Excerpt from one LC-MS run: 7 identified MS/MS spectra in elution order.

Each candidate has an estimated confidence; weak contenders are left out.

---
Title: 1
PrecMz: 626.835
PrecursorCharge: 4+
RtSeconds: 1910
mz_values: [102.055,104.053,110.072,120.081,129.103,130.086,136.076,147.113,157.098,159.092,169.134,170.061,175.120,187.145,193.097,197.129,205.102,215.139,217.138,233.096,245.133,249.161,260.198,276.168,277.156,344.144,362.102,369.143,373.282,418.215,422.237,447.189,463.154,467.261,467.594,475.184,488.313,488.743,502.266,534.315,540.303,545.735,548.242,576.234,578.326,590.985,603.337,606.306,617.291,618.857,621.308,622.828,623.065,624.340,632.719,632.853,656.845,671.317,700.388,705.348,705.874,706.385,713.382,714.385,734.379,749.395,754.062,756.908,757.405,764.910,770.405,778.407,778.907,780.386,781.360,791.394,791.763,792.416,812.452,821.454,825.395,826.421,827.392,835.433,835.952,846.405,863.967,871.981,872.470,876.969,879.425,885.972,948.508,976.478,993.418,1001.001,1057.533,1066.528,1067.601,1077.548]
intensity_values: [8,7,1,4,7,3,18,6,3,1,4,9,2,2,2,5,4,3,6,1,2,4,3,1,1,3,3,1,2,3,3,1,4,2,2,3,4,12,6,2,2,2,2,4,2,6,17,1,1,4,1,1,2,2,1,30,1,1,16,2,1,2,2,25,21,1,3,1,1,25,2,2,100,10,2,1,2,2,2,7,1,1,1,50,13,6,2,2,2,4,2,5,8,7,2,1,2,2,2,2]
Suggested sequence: MITRPGRPGIQGYEITMDDLIK (99%)
Explained intensity: 65%
Peak labels: immonium E (102.055) | immonium M (104.053) | y1-H2O (129.103) | y1-NH3 (130.086) | immonium Y (136.076) | y1 (147.113) | y3²⁺ (187.145) | internal IT-H2O (197.129) | internal TM-CO (205.102) | internal IT (215.139) | a2 (217.138) | internal TM (233.096) | b2 (245.133) | y2 (260.198) | internal DDL (344.144) | internal MDD (362.102) | y3 (373.282) | y7²⁺ (418.215) | b12³⁺ (422.237) | internal TMDD (463.154) | internal MDDL (475.184) | y4 (488.313) | b16³⁺ (590.985) | y5 (603.337) | b12-NH3²⁺ (624.340) | b12²⁺ (632.853) | b13-NH3²⁺ (705.874) | b13²⁺ (714.385) | y6 (734.379) | y20³⁺ (754.062) | b14²⁺ (778.907) | y21³⁺ (791.763) | b7 (812.452) | y7 (835.433) | b16-H2O²⁺ (876.969) | b16²⁺ (885.972) | y8 (948.508) | b19²⁺ (1066.528) | y9 (1077.548)

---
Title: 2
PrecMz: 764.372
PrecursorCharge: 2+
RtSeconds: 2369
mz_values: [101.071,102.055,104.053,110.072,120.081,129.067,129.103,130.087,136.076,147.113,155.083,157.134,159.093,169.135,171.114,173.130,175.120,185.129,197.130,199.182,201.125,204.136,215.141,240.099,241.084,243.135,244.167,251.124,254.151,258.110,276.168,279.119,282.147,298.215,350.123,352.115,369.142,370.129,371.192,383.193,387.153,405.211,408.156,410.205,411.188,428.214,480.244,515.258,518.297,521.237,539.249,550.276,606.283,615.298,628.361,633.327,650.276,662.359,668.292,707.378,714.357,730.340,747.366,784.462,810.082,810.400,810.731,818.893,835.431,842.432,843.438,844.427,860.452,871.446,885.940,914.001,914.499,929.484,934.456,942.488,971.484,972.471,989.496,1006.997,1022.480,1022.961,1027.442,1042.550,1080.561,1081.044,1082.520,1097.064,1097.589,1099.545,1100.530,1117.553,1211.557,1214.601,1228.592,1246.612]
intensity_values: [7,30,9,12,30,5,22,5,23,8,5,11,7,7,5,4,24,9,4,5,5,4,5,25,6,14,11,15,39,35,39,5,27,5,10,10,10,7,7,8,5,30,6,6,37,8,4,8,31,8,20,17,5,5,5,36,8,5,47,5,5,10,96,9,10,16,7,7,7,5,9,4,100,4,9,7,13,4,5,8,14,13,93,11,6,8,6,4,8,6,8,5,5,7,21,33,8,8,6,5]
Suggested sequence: [Gln->pyro-Glu]-QGIEQELNDLETR (99%)
Explained intensity: 64%
Peak labels: immonium Q (101.071) | immonium E (102.055) | internal GI (171.114) | y1 (175.120) | internal IE-CO (215.141) | internal EQ-H2O (240.099) | internal IE (243.135) | a3 (254.151) | internal EQ (258.110) | y2 (276.168) | b3 (282.147) | internal EQE-H2O (369.142) | internal IEQ (371.192) | a4 (383.193) | internal EQE (387.153) | y3 (405.211) | b4 (411.188) | internal GIEQ (428.214) | y4 (518.297) | b5-H2O (521.237) | b5 (539.249) | y9-H2O²⁺ (550.276) | y5 (633.327) | b6-H2O (650.276) | b6 (668.292) | y6-NH3 (730.340) | y6 (747.366) | y7 (860.452) | y8-H2O (971.484) | y8-NH3 (972.471) | y8 (989.496) | y9-H2O (1099.545) | y9-NH3 (1100.530) | y9 (1117.553) | y10-H2O (1228.592)

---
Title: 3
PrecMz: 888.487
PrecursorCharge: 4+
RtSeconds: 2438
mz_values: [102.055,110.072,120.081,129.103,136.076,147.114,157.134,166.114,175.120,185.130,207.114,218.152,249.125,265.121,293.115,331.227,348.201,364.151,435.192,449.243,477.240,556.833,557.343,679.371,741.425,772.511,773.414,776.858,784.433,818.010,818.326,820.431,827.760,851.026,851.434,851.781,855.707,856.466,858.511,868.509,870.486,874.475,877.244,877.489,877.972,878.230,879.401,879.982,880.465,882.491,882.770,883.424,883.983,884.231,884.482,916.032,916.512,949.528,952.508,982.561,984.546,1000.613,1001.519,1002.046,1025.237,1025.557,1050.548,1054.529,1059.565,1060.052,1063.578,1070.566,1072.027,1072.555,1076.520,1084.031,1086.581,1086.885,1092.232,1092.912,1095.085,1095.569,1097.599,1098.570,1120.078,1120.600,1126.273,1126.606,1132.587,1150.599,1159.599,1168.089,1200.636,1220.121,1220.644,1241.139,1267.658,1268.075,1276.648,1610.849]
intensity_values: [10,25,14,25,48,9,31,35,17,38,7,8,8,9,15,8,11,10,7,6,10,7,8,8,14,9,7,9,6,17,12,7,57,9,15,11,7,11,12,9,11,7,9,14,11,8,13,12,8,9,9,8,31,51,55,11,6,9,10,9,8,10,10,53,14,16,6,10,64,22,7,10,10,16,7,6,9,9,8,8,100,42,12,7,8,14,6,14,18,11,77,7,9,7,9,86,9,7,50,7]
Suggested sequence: EFAIEVNEIRRPEVESQLVAENIALQLERR (90%)
Explained intensity: 20%
Peak labels: a1 (102.055) | immonium F (120.081) | y2²⁺ (166.114) | y1 (175.120) | a2 (249.125) | y9²⁺ (556.833) | b11²⁺ (679.371) | b22³⁺ (851.781) | y7-NH3 (868.509) | y15²⁺ (870.486) | parent-H2O⁴⁺ (883.983) | parent-NH3⁴⁺ (884.231) | parent-NH3⁴⁺+i (884.482) | y17²⁺ (984.546) | b18²⁺ (1070.566) | y19²⁺ (1097.599) | b19²⁺ (1120.078) | b29³⁺ (1126.273) | b29³⁺+i (1126.606) | b21²⁺ (1220.121) | b28²⁺ (1610.849)

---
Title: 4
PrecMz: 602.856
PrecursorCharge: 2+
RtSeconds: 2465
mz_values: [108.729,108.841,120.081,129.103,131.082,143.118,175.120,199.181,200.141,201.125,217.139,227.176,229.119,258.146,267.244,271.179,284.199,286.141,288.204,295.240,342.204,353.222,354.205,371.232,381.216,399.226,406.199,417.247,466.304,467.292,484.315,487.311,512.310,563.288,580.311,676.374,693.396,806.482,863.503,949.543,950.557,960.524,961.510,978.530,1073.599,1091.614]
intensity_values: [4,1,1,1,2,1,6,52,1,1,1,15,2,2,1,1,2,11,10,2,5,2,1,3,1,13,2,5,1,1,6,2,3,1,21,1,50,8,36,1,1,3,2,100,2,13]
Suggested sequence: LLDGILYELR (99%)
Explained intensity: 93%
Peak labels: y1 (175.120) | a2 (199.181) | internal LD-CO (201.125) | b2 (227.176) | internal LD (229.119) | y2-NH3 (271.179) | internal GIL (284.199) | internal LDG (286.141) | y2 (288.204) | b3 (342.204) | a4 (371.232) | b4-H2O (381.216) | b4 (399.226) | internal LYE (406.199) | y3 (417.247) | a5 (484.315) | b5 (512.310) | y4-NH3 (563.288) | y4 (580.311) | y5-NH3 (676.374) | y5 (693.396) | y6 (806.482) | y7 (863.503) | y8-H2O (960.524) | y8-NH3 (961.510) | y8 (978.530) | y9-H2O (1073.599) | y9 (1091.614)

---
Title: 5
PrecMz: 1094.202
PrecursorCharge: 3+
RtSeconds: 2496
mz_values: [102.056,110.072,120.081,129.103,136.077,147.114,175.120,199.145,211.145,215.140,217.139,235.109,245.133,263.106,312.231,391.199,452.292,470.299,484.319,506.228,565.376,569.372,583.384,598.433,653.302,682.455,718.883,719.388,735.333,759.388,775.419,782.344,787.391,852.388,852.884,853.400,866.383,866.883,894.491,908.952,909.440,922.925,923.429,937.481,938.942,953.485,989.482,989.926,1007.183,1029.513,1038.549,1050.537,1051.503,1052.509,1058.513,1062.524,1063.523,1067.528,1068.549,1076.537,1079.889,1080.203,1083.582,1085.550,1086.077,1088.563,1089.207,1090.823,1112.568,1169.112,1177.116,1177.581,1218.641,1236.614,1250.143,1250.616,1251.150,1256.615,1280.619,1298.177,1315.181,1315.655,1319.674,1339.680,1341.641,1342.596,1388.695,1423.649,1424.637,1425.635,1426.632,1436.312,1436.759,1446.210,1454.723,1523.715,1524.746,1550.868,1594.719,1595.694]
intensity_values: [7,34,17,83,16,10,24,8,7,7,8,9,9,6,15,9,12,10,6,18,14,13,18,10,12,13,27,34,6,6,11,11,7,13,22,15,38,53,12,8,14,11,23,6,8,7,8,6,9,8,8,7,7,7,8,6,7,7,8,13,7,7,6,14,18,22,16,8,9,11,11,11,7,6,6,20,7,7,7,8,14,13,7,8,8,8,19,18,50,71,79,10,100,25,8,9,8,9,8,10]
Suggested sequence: DFKDFEFEFFNAGHIPGSSTISLNYGGKR (90%)
Explained intensity: 34%
Peak labels: immonium E (102.056) | immonium H (110.072) | immonium F (120.081) | immonium Y (136.077) | y1 (175.120) | a2 (235.109) | b2 (263.106) | b3 (391.199) | b4 (506.228) | b5 (653.302) | y14²⁺ (718.883) | y14²⁺+i (719.388) | y15²⁺ (775.419) | b6 (782.344) | b14²⁺ (866.383) | b14²⁺+i (866.883) | y8 (894.491) | b15²⁺ (922.925) | b15²⁺+i (923.429) | y20²⁺ (1038.549) | y23²⁺ (1250.143) | y13 (1339.680) | b25-H2O²⁺ (1423.649) | y14 (1436.759) | b13 (1594.719)

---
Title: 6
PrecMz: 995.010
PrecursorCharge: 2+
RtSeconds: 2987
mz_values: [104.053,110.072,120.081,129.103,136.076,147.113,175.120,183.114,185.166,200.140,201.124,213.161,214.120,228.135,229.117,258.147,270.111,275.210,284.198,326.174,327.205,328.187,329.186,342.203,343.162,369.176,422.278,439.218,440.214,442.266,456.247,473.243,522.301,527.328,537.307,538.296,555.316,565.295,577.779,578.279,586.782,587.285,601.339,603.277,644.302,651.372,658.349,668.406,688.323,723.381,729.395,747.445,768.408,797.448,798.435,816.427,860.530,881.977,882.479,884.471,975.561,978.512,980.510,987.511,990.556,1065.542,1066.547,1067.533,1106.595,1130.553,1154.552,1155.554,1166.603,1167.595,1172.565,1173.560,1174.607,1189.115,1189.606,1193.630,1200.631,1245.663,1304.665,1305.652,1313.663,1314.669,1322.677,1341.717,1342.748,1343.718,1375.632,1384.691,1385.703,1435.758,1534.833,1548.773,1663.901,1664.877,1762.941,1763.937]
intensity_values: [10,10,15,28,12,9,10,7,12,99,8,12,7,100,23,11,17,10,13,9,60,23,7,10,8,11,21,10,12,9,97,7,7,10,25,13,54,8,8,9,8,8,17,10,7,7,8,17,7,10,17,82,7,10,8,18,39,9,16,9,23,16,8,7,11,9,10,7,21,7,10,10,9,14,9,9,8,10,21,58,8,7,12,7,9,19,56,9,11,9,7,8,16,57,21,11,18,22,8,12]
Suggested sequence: SAVLAYAFTSPMLDALYR (90%)
Explained intensity: 8%
Peak labels: immonium M (104.053) | immonium F (120.081) | immonium Y (136.076) | y1 (175.120) | b3 (258.147) | b5 (442.266) | y4 (522.301) | b7-H2O (658.349) | y8 (978.512) | y9 (1065.542) | y9+i (1066.547) | y10 (1166.603) | y11 (1313.663) | y12 (1384.691)

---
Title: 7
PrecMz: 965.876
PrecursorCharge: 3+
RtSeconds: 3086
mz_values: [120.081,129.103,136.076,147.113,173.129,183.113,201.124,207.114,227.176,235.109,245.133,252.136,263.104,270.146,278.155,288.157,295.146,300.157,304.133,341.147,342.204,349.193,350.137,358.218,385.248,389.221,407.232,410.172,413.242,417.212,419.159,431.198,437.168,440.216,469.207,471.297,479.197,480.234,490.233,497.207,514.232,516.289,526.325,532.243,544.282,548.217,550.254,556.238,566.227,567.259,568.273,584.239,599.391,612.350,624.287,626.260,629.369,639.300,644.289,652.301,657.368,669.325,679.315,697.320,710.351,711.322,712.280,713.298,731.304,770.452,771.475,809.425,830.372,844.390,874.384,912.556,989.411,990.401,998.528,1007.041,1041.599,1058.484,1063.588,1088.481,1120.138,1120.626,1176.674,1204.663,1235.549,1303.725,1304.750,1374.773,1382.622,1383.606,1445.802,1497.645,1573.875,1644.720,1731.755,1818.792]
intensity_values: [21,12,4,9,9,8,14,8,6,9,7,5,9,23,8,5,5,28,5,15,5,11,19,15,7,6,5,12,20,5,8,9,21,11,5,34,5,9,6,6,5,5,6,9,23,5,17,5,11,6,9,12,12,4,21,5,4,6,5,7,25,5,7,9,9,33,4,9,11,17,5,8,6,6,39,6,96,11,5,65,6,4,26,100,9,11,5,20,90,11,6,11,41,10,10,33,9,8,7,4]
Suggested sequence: ADLIMILLPDQVQAAVYEAEIKPNLK (99%)
Explained intensity: 31%
Peak labels: y1-H2O (129.103) | immonium Y (136.076) | y1 (147.113) | b3 (300.157) | internal PDQ (341.147) | internal DLI (342.204) | internal LIM (358.218) | a4 (385.248) | b4 (413.242) | internal PDQV (440.216) | y4 (471.297) | a5 (516.289) | b5 (544.282) | internal PDQVQ (568.273) | y5 (599.391) | a6 (629.369) | b6 (657.368) | b7 (770.452) | y8 (912.556) | y18-NH3²⁺ (998.528) | y18²⁺ (1007.041) | y9 (1041.599) | y19²⁺ (1063.588) | y21²⁺ (1176.674) | y10 (1204.663) | y11 (1303.725) | y12 (1374.773) | y13 (1445.802) | y14 (1573.875)
Another precursor seems to contribute: ISSFDFFVDYSGSMAMK (2+, m/z 966.44): b2 (201.124) | y2 (278.155) | b3 (288.157) | y3 (349.193) | y4 (480.234) | b5 (550.254) | y6 (624.287) | b6 (697.320) | y7 (711.322) | b7 (844.390) | y8 (874.384) | y9 (989.411) | b9 (1058.484) | y10 (1088.481) | y11 (1235.549) | y12 (1382.622) | y13 (1497.645) | y14 (1644.720) | y15 (1731.755) | y16 (1818.792)

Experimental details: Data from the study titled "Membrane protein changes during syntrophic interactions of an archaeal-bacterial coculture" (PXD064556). Species listed for the study: Nitratidesulfovibrio vulgaris str. Hildenborough and Methanococcus maripaludis S2. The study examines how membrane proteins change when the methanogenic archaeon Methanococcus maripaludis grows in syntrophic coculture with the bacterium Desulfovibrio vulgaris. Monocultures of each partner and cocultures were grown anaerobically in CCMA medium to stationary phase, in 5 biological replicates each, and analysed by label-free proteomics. The sample: material: whole cells; medium: CCMA medium, anaerobic, 37 °C; time: stationary phase. Cleavage enzyme: trypsin. The spectra come from Orbitrap Exploris 480, and fragmentation was by HCD.